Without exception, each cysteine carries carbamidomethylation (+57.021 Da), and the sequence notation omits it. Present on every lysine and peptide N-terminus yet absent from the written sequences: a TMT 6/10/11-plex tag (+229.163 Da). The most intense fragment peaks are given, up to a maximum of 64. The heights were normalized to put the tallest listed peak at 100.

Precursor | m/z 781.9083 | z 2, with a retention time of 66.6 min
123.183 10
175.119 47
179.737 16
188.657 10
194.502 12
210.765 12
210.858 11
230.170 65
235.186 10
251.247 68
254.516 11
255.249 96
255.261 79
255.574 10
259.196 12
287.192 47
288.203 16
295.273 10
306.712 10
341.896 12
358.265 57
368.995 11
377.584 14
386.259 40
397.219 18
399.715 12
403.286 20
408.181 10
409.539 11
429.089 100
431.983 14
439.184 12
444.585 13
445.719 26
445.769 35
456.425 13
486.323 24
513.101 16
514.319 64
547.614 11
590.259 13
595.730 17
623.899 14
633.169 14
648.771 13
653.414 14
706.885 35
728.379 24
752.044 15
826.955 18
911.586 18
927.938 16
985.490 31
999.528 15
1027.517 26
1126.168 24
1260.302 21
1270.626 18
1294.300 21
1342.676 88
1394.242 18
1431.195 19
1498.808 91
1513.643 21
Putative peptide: GVQPTGEEM[Oxidation]TLR, probability 99%
Elemental formula: C62[13C]4H112N17[15N]O23S
Error: +3.0 ppm
Backbone bonds with an ion: 6 of 11
Order not shown by the fragments: P4-E8, M9-T10
Annotation: y1 at 175.119, cleaved tag at 230.170, a1 at 259.196, b1 at 287.192, y2 at 288.203, a2 at 358.265, b2 at 386.259, a3 at 486.323, b3 at 514.319, y9-CH4SO at 985.490, a8 at 999.528, b8 at 1027.517

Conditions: The sample was prepared from Cyprinodon variegatus. Sample details: run type: fraction series; material: liver; sex: male; TMT mix: 5 ethinyl estradiol 100 ng/L pools and 5 solvent control (DMSO) pools; time: 7 days exposure. The proteins underwent trypsin digestion. The mass spectrometer used for acquisition was LTQ Orbitrap Elite.